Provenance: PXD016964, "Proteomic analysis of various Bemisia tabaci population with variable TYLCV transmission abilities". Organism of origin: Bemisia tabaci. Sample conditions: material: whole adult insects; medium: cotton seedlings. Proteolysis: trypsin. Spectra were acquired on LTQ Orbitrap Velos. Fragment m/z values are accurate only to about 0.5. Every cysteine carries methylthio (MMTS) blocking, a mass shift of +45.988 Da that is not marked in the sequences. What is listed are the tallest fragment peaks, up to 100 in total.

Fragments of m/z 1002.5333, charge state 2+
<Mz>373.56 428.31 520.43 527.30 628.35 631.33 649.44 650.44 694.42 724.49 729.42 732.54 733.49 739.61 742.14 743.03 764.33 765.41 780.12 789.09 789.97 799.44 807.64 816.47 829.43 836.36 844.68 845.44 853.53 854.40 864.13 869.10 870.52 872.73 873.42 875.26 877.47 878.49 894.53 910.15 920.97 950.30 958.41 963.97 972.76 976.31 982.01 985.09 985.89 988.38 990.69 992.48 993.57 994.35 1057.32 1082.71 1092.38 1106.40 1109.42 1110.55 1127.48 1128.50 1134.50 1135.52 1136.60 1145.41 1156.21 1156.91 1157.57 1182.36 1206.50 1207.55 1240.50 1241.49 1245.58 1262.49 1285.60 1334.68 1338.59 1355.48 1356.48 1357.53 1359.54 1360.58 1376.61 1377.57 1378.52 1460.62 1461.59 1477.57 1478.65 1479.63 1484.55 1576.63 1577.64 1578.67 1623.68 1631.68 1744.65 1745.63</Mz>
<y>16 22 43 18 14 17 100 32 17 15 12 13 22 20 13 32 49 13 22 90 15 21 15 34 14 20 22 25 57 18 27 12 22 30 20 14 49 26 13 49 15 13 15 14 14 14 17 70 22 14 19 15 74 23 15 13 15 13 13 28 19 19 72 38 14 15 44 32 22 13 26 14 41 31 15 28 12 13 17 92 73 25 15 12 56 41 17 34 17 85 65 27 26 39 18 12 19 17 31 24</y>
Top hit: ANLEVTNQKEIDEFLLK
Reliability: 0.99
Intensity explained: 57% | Bonds covered: 13 of 16 | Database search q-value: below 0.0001 | Protein match: Enolase (BEMITA_LOCUS13484, A0A7S5HG60) | Protein positions: 80-96 | Species: Bemisia tabaci | Residues whose order the peaks leave open: A1-N2, K9-E10, L16-K17
Interpreted peaks:
b4	428.31
y4	520.43
b5	527.30
b6	628.35
y5	649.44
y5 13C	650.44
b7	742.14
b13^2	743.03
y6	764.33
y6 13C	765.41
y13^2	789.09
b14^2	816.47
y14^2	853.53
y7	877.47
y7 13C	878.49
y15^2	910.15
y8-18	988.38
prec-18^2	993.57
b10-18	1109.42
b10	1127.48
y9	1134.50
y9 13C	1135.52
b11	1240.50
b11 13C	1241.49
y10-17	1245.58
y10	1262.49
b12-17	1338.59
b12	1355.48
b12 13C	1356.48
y11	1376.61
y11 13C	1377.57
y12	1477.57
y12 13C	1478.65
b13	1484.55
y13	1576.63
y13 13C	1577.64
b14	1631.68
b15	1744.65
b15 13C	1745.63